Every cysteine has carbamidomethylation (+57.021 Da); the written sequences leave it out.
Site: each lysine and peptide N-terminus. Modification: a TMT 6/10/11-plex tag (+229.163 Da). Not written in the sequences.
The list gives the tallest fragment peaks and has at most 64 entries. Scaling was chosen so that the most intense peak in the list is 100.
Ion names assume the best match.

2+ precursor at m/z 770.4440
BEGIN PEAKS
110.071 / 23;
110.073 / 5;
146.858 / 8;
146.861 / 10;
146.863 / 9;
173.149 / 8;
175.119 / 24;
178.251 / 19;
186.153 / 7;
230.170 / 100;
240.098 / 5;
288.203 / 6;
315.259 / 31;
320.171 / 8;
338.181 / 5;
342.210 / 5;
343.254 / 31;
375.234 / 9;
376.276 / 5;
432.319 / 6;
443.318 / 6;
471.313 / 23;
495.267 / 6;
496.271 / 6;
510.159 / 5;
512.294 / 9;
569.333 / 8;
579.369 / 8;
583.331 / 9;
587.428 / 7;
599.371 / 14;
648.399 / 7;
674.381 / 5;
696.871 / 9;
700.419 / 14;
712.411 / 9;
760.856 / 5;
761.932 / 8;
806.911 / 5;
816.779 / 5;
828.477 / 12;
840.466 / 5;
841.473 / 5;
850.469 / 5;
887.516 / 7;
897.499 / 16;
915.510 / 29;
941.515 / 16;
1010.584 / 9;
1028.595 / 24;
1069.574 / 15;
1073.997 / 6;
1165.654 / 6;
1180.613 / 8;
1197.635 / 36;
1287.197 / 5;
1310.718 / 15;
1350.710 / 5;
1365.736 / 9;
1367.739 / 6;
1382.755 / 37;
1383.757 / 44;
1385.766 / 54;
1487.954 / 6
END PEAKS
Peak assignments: 175.119 [y1 +R], 288.203 [y2 +L], 375.234 [y3 +S], 512.294 [y4 +H], 712.411 [y6 +SL], 840.466 [y7 +Q], 941.515 [y8 +T], 1069.574 [y9 +Q], 1197.635 [y10 +Q], 343.254 [b1 +L], 471.313 [b2 +Q], 599.371 [b3 +Q], 700.419 [b4 +T], 828.477 [b5 +Q], 915.510 [b6 +S], 1028.595 [b7 +L], 1165.654 [b8 +H], 583.331 [b8++], 495.267 [y4-NH3], 1180.613 [y10-NH3], 897.499 [b6-H2O], 1010.584 [b7-H2O], 674.381 [b10-H2O++], 315.259 [a1], 443.318 [a2], 887.516 [a6], 761.932 [parent-NH3++], 320.171 [internal-SLH-H2O], 338.181 [internal-SLH], 110.071 [imm. H], 230.170 [tag ion], 841.473 [y7 isotope]
Top candidate: LQQTQSLHSLR (near certain)
Modifications: only the fixed ones | Chemical formula: C63[13C]4H115N20[15N]O20 | Precursor mass error: +0.2 ppm | Intensity explained: 60% | Protein: DNA fragmentation factor subunit alpha (DFFA, O00273) | Position in protein: 297-307 | Protein's organism: Homo sapiens | Precursor neutral mass: 1538.873 Da

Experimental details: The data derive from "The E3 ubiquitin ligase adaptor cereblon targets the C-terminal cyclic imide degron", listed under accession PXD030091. Organisms in this study: Homo sapiens and Bos taurus. The sample: strain: HEK293T; material: cells. Peptides were generated by digestion with trypsin. Instrument and fragmentation method: Orbitrap Fusion Lumos, HCD.